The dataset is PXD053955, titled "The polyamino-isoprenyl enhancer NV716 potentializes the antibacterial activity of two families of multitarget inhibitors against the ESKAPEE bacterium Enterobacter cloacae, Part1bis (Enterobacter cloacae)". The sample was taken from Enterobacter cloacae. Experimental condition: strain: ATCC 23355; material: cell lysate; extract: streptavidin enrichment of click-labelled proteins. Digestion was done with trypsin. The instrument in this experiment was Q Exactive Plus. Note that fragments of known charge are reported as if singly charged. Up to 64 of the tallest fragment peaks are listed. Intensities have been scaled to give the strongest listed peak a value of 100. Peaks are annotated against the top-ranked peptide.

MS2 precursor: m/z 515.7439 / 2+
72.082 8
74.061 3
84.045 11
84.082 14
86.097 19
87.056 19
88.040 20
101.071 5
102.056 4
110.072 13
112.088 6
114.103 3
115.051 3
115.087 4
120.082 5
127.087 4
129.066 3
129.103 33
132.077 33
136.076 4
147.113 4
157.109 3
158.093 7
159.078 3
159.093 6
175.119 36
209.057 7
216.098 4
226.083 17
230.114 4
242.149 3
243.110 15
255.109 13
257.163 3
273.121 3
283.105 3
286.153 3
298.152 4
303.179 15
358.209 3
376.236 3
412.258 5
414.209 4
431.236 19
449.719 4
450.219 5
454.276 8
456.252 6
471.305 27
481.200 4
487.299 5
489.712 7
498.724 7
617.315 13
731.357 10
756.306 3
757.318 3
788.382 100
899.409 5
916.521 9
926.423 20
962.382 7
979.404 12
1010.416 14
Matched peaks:
84.045,imm Q-NH3
87.056,a1
101.071,imm Q
112.088,imm R-NH3
157.109,y1-H2O
158.093,y1-NH3
159.093,imm W
175.119,y1
226.083,b2-NH3
243.110,b2
283.105,b3-NH3
286.153,y2-NH3
303.179,y2
414.209,y3-NH3
431.236,y3
617.315,y4
731.357,y5
788.382,y6
899.409,y7-NH3
Shortlist:
  NQGNWQQR (99%)
Chemical formula: C42H63N17O14
Matched intensity: 44%
Bond coverage: 6 of 7
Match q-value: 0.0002
Stretches of unproven order: N1-Q2